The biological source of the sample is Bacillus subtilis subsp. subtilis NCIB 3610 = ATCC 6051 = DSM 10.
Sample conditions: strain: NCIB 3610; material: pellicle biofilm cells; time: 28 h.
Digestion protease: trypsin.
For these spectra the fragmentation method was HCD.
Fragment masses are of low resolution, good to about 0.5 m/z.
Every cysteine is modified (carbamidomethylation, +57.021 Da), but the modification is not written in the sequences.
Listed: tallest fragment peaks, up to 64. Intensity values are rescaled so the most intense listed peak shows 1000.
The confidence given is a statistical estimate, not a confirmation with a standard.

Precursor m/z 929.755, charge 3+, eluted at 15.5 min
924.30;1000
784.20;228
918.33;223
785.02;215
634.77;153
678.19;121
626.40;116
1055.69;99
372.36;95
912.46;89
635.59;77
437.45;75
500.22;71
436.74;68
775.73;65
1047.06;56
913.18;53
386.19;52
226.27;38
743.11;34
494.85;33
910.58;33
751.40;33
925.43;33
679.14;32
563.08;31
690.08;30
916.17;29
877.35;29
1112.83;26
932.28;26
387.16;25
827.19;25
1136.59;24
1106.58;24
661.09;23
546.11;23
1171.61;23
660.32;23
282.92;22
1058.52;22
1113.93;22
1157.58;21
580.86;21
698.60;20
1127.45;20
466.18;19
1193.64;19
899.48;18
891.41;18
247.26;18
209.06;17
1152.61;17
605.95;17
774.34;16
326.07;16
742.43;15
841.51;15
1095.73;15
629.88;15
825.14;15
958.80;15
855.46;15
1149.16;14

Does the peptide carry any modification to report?
No, nothing to report.

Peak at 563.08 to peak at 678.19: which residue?
Taking the difference yields 115.11, in agreement with aspartate (D), residue mass 115.03.

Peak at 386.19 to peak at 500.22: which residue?
The two peaks differ by 114.03; this matches asparagine (N), residue mass 114.04.

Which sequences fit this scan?
QYRDDQANNDGNKPPSDESRNPNR, 0.99

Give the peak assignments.
386.19 -> y3 | 500.22 -> y4 | 372.36 -> y6 2+ | 436.74 -> y7 2+ | 1171.61 -> y10 | 634.77 -> y11 2+ | 784.20 -> y14 2+ | 1055.69 -> y19 2+ | 563.08 -> b4 | 678.19 -> b5 | 877.35 -> b7 | 546.11 -> b4-NH3 | 660.32 -> b5-H2O | 679.14 -> b5 isotope